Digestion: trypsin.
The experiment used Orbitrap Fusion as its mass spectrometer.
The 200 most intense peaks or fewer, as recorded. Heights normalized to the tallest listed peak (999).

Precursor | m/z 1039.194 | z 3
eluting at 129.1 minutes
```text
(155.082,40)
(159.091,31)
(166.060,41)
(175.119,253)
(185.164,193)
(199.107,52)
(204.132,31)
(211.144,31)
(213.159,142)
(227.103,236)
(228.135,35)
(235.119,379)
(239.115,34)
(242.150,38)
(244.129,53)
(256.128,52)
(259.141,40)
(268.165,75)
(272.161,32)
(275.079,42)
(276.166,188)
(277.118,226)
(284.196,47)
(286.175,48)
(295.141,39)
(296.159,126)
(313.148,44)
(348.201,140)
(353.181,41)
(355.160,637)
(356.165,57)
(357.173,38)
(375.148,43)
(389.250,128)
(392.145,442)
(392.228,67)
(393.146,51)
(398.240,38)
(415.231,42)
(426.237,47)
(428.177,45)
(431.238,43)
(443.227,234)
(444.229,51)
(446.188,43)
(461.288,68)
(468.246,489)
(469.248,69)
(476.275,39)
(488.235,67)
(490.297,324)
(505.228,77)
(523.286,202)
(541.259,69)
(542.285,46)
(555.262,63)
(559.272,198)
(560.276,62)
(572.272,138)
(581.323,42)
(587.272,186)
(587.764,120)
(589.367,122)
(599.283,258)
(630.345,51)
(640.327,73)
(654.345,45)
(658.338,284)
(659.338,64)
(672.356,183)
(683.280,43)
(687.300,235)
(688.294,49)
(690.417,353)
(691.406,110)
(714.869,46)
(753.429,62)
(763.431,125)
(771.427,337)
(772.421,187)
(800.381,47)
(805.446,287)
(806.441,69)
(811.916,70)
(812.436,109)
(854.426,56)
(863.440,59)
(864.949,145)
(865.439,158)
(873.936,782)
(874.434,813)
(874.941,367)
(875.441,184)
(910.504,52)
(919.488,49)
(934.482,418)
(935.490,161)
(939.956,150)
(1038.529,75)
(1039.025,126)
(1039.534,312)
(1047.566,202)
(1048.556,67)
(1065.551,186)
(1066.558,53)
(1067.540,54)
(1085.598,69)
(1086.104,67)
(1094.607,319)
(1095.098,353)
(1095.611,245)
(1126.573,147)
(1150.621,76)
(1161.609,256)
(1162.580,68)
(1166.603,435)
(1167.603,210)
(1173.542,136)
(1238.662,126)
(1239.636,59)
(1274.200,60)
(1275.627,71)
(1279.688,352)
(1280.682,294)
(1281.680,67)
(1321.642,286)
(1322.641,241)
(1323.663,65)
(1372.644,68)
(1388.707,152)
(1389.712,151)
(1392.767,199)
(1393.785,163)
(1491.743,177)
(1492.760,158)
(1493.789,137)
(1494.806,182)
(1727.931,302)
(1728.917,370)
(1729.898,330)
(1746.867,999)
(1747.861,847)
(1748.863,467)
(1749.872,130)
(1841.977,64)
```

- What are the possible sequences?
  LVASDTALPEQLMPGTGLC(+57.02)NLEDTVTLTR (0.99)

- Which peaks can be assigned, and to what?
  155.082 PG internal, 175.119 y1, 185.164 a2, 199.107 PE-CO internal, 211.144 LP internal, 213.159 b2, 227.103 PE internal, 228.135 NL internal, 242.150 QL internal, 256.128 PGT internal, 259.141 y2-NH3, 268.165 TAL-H2O internal, 272.161 TGL internal, 275.079 C(+57.02)N internal, 276.166 y2, 284.196 b3, 286.175 TAL internal, 313.148 PGTG internal, 355.160 PEQ internal, 356.165 PEQ internal isotope, 357.173 NLE internal, 375.148 ASDT internal, 389.250 y3, 426.237 PGTGL internal, 468.246 b5-H2O, 469.248 b5-H2O isotope, 490.297 y4, 589.367 y5, 599.283 PEQLM internal, 630.345 a7, 640.327 b7-H2O, 658.338 b7, 659.338 b7 isotope, 690.417 y6, 771.427 b8, 805.446 y7, 873.936 y16++, 874.434 y16++ isotope, 874.941 y16++ 2nd isotope, 875.441 y16++ 3rd isotope, 934.482 y8, 935.490 y8 isotope, 1047.566 y9, 1161.609 y10, 1238.662 b12, 1321.642 y11, 1322.641 y11 isotope, 1491.743 y13, 1746.867 y16, 1747.861 y16 isotope, 1748.863 y16 2nd isotope, 1749.872 y16 3rd isotope